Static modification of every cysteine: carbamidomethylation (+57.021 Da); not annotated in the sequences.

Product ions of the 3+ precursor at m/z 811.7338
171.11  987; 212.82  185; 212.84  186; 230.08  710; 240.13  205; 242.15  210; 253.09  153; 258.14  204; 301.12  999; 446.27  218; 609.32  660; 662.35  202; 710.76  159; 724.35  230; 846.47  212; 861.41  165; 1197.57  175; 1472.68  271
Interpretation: VANDALQLHGGYGYLHDYGIEK
Conf.: 0.60
Other possibilities: none
Annotated peaks: 171.11 b2, 230.08 internal ND, 242.15 internal LQ, 253.09 internal HD, 258.14 y2-H2O, 301.12 internal AND, 609.32 y5, 724.35 y6, 861.41 y7

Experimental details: Taxonomy: Microbacterium sp. LEw-1055. Sample conditions: strain: Viu22. The protease here was trypsin. The measurements were made on Q Exactive HF.